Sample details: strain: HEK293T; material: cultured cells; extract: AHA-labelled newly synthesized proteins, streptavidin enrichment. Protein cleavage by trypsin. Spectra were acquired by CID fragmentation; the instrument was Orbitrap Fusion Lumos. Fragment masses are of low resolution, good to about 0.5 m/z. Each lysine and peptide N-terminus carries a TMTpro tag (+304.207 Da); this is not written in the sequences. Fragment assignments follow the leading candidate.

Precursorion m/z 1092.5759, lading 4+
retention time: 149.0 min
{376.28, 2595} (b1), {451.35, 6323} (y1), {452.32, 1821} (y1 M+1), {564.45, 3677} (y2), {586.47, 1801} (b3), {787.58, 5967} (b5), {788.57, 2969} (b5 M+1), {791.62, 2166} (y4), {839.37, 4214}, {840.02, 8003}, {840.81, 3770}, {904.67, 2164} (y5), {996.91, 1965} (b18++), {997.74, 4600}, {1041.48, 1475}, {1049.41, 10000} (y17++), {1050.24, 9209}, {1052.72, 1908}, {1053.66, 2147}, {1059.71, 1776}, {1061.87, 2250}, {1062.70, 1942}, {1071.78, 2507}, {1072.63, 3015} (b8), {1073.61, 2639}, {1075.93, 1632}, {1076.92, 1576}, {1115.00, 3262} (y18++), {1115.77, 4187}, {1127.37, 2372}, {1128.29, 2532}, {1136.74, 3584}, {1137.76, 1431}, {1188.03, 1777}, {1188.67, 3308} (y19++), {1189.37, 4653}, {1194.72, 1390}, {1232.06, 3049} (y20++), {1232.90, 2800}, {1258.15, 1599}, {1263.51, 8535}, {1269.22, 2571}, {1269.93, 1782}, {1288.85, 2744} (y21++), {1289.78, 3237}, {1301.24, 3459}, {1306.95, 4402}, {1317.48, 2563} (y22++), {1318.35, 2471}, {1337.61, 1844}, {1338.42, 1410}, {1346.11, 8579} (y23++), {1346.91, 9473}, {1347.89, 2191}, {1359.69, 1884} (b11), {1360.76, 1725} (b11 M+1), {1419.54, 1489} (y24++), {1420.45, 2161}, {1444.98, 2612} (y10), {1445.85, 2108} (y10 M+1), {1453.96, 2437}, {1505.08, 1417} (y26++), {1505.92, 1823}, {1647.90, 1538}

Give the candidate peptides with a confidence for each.
APISNPGMSEAGNFGGNSFMPANGLTVAQNQVLNLIK
Confidence in the match: firm, 99%
Other possibilities: none

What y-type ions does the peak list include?
y1, y2, y4, y5, y10, y17, y18, y19, y20, y21, y22, y23, y24 and y26.

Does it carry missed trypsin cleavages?
None present.

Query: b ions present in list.
b1, b3, b5, b8, b11 and b18.